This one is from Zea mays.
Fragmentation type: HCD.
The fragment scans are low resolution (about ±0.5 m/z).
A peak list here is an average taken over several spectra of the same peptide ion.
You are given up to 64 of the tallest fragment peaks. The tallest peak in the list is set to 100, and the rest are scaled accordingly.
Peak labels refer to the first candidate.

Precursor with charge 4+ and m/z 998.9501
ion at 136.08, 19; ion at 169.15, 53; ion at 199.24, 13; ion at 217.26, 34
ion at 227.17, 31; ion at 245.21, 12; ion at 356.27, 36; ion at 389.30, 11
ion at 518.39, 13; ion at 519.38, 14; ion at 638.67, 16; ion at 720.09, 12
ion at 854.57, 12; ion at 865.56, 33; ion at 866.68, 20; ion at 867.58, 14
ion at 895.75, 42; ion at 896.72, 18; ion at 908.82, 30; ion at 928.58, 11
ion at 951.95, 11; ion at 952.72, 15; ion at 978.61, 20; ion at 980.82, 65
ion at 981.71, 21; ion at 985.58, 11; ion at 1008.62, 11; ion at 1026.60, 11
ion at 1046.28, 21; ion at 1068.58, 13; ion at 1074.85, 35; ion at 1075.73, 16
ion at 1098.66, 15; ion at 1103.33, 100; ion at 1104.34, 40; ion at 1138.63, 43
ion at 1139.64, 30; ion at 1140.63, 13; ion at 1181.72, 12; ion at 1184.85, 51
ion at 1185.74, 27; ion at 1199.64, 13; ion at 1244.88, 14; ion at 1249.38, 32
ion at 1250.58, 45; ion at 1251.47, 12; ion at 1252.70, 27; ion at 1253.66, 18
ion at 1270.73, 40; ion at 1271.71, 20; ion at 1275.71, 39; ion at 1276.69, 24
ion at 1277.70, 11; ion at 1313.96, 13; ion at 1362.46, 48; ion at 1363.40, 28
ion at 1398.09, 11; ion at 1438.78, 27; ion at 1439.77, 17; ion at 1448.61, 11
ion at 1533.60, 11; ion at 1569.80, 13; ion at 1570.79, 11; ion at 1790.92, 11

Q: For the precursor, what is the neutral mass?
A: The value is 3991.771 Da, the product of (m/z − 1.00728) and 4.

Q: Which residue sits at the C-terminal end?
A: Arginine (R).

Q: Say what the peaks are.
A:
* 136.08 = Imm-Y
* 217.26 = a2+
* 227.17 = b2-H2O+
* 245.21 = b2+
* 389.30 = y3+ or a4+
* 518.39 = y4+
* 638.67 = y10++
* 720.09 = y11++
* 865.56 = y7+
* 866.68 = y7+ M+1
* 908.82 = y23+++
* 928.58 = b8+
* 951.95 = b18++ or y15++
* 978.61 = y8+
* 980.82 = y16++
* 985.58 = b9+
* 1008.62 = b19-H2O++
* 1046.28 = b20++ or y17++
* 1068.58 = y28+++
* 1074.85 = y18++
* 1098.66 = b10+
* 1103.33 = y19++
* 1138.63 = y9+
* 1139.64 = y9+ M+1
* 1181.72 = b11-H2O+
* 1184.85 = y20++
* 1199.64 = b11+
* 1249.38 = y21++
* 1250.58 = y33+++
* 1252.70 = b12-H2O+
* 1270.73 = b12+
* 1271.71 = b12+ M+1
* 1275.71 = y10+
* 1276.69 = y10+ M+1
* 1313.96 = y22++
* 1362.46 = y23++
* 1398.09 = y24++
* 1438.78 = y11+
* 1439.77 = y11+ M+1
* 1448.61 = y25++
* 1533.60 = y27++
* 1569.80 = y12+
* 1570.79 = y12+ M+1

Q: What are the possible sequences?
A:
1. LMGDFNLHGLTAPEEYGGMGLGYMYHC(+57.02)IAM(+15.99)EEITR (prob. 0.99)

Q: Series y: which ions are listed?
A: y4, y7, y8, y9, y10, y11, y12, y16, y18, y19, y20, y21, y22, y23, y24, y25, y27, y28 and y33.

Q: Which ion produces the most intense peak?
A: The peak at m/z 1103.33 comes from y19++, that is, the last 19 residues (GGMGLGYMYHCIAMEEITR), charge 2+.

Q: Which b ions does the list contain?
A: b2, b8, b9, b10, b11 and b12.

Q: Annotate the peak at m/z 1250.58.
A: The m/z 1250.58 peak is y33+++, meaning the last 33 residues (GDFNLHGLTAPEEYGGMGLGYMYHCIAMEEITR), charge 3+.